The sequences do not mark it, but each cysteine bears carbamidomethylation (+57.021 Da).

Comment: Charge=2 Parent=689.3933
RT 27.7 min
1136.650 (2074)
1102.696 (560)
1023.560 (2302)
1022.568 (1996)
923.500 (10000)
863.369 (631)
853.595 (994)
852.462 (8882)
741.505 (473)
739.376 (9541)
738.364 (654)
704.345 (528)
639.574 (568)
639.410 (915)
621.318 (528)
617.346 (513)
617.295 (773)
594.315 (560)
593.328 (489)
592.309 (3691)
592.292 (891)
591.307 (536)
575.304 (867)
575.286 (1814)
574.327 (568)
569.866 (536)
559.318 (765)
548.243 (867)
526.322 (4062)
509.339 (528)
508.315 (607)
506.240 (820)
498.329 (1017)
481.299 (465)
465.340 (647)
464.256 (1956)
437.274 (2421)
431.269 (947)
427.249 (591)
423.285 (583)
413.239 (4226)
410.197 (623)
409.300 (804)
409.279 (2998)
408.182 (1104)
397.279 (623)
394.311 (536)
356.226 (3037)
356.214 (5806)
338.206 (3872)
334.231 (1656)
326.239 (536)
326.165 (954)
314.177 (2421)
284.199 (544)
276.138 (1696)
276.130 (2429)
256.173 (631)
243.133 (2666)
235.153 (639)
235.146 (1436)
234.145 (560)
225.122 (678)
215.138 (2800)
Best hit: ELIVAIFQMVSK [0.99]
Modified residues: none | Theoretical neutral mass: 1376.7738 Da | Precursor mass error: -1.2 ppm | Share of listed intensity explained: 59% | Protein: GTP-binding protein YPT32/YPT11 (YPT32, P51996) | Order not fixed by the main ion series: E1-L2, M9-V10, S11-K12
Explained peaks:
1136.650 (2074) ?
1102.696 (560) ?
1023.560 (2302) ?
1022.568 (1996) y9
923.500 (10000) y8
863.369 (631) ?
853.595 (994) ?
852.462 (8882) y7
741.505 (473) ?
739.376 (9541) y6
738.364 (654) ?
704.345 (528) ?
639.574 (568) ?
639.410 (915) b6
621.318 (528) ?
617.346 (513) ?
617.295 (773) ?
594.315 (560) ?
593.328 (489) ?
592.309 (3691) y5
592.292 (891) ?
591.307 (536) ?
575.304 (867) ?
575.286 (1814) y5-17
574.327 (568) ?
569.866 (536) ?
559.318 (765) y10-18(2+)
548.243 (867) ?
526.322 (4062) b5
509.339 (528) ?
508.315 (607) b5-18
506.240 (820) int FQMV
498.329 (1017) a5
481.299 (465) ?
465.340 (647) ?
464.256 (1956) y4
437.274 (2421) b4-18
431.269 (947) ?
427.249 (591) ?
423.285 (583) ?
413.239 (4226) ?
410.197 (623) ?
409.300 (804) ?
409.279 (2998) ?
408.182 (1104) ?
397.279 (623) int LIVA
394.311 (536) ?
356.226 (3037) ?
356.214 (5806) b3
338.206 (3872) b3-18
334.231 (1656) ?
326.239 (536) ?
326.165 (954) ?
314.177 (2421) ?
284.199 (544) int IVA
276.138 (1696) ?
276.130 (2429) ?
256.173 (631) ?
243.133 (2666) b2
235.153 (639) ?
235.146 (1436) ?
234.145 (560) y2
225.122 (678) b2-18
215.138 (2800) a2

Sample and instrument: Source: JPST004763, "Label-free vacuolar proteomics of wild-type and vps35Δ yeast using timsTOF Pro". The analysed material came from Saccharomyces cerevisiae. Conditions of this sample: strain: BY4741; material: isolated vacuoles; genotype: vps35 deletion; time: stationary phase. Protease: trypsin. The measurements were made on timsTOF Pro.